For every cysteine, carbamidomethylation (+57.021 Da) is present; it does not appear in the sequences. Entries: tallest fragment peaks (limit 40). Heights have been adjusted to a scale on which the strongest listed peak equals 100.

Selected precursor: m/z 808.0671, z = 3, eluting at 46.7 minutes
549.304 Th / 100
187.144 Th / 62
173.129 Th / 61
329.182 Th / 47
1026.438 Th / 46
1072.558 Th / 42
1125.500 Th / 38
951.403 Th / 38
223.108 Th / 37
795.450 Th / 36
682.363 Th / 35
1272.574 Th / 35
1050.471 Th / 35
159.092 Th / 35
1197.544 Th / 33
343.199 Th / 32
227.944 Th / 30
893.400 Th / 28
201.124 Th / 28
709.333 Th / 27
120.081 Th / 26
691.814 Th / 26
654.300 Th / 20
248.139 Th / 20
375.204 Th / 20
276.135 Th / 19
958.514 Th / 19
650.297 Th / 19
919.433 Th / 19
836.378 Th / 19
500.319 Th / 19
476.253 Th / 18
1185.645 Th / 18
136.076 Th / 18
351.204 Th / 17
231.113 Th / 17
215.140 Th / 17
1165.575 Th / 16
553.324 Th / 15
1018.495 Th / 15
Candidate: SYWEDNKNSLINYLEQIHR, 0.90
Modifications: none | Calculated monoisotopic mass: 2421.1713 Da | Mass error: +3.4 ppm | Neutral mass: 2421.179 Da
Fragment ions: 136.076 (Imm-Y) | 159.092 (Imm-W) | 223.108 (a2) | 553.324 (y4) | 682.363 (y5) | 795.450 (y6) | 958.514 (y7) | 1072.558 (y8) | 1185.645 (y9)

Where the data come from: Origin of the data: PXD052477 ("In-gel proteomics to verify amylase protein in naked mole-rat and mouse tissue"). The study's record names Mus musculus and Heterocephalus glaber. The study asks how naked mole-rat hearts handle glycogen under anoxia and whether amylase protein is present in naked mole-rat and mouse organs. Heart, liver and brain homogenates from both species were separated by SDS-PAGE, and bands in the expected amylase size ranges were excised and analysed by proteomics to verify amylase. Proteolysis was carried out with trypsin. Fragment spectra were generated by HCD and measured on Orbitrap Exploris 480.